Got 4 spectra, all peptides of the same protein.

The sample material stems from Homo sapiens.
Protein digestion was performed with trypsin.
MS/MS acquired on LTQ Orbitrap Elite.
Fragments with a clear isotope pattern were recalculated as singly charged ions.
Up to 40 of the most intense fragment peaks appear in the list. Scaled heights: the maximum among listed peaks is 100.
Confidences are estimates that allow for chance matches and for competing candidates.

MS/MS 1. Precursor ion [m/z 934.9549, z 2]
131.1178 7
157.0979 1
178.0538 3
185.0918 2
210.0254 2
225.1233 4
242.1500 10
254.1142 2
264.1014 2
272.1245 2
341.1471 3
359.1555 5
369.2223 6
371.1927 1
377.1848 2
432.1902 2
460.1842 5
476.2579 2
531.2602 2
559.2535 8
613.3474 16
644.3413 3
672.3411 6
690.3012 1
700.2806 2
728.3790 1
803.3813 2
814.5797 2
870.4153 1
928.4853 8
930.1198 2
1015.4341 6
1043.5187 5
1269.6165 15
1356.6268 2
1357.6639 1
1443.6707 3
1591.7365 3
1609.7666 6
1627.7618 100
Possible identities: {"LQPSSSPEN[+0.9840]SLDPFPPR": 0.99}
Assignments: 369.22 -> y3 | 613.35 -> y5 | 728.38 -> y6 | 928.49 -> y8 | 1043.52 -> y9 | 1269.62 -> y11 | 1356.63 -> y12 | 1443.67 -> y13 | 1627.76 -> y15 | 242.15 -> b2 | 1609.77 -> y15-H2O | 225.12 -> b2-NH3 | 157.10 -> internal-PS-CO | 185.09 -> internal-PS | 254.11 -> internal-PSS-H2O | 272.12 -> internal-PSS | 359.16 -> internal-PSSS

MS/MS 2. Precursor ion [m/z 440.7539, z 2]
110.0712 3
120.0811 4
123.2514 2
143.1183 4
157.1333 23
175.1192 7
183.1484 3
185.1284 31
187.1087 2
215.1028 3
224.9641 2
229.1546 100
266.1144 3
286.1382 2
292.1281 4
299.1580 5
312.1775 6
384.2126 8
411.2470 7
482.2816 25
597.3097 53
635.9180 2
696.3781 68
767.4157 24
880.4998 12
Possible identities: {"LAVDAVHR": 0.99}
Assignments: 175.12 -> y1 | 312.18 -> y2 | 411.25 -> y3 | 482.28 -> y4 | 597.31 -> y5 | 299.16 -> y5++ | 696.38 -> y6 | 767.42 -> y7 | 384.21 -> y7++ | 185.13 -> b2 | 157.13 -> a2 | 880.50 -> parent | 187.11 -> internal-VD-CO | 215.10 -> internal-VD | 286.14 -> internal-AVD | 110.07 -> H immonium

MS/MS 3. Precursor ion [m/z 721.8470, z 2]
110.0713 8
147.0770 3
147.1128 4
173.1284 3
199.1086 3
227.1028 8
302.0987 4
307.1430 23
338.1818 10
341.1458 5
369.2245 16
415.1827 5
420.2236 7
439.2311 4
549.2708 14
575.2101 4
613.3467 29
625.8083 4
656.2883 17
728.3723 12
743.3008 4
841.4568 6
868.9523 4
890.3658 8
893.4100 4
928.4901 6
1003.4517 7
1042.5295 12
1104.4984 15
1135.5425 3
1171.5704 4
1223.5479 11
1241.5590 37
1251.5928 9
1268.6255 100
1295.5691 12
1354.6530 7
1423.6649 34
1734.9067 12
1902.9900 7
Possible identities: {"SSPENSLDPFPPR": 0.99}
Assignments: 369.22 -> y3 | 613.35 -> y5 | 728.37 -> y6 | 841.46 -> y7 | 928.49 -> y8 | 1042.53 -> y9 | 1171.57 -> y10 | 1268.63 -> y11 | 1251.59 -> y11-NH3 | 625.81 -> y11-H2O++ | 147.08 -> a2 | 199.11 -> internal-PE-CO | 227.10 -> internal-PE | 341.15 -> internal-PEN | 439.23 -> internal-PFPP | 656.29 -> internal-PENSLD

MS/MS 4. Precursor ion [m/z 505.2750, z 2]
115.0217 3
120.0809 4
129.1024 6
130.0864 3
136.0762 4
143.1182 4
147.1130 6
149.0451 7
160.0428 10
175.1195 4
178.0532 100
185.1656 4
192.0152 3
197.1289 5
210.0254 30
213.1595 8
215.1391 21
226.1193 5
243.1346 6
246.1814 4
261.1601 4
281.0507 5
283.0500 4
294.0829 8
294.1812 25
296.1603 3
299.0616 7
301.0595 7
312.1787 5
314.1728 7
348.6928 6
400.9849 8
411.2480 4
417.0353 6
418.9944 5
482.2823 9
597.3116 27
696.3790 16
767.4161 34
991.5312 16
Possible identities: {"ELAVDAVHR": 0.99}
Assignments: 175.12 -> y1 | 312.18 -> y2 | 411.25 -> y3 | 482.28 -> y4 | 597.31 -> y5 | 696.38 -> y6 | 348.69 -> y6++ | 767.42 -> y7 | 243.13 -> b2 | 314.17 -> b3 | 296.16 -> b3-H2O | 215.14 -> a2

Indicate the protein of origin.
Ataxin-2-like protein (ATXN2L, Q8WWM7).

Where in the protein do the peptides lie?
ELAVDAVHR (157-165), LAVDAVHR (158-165), LQPSSSPENSLDPFPPR (554-570), SSPENSLDPFPPR (558-570).

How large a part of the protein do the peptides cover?
26/1075 residues (2%).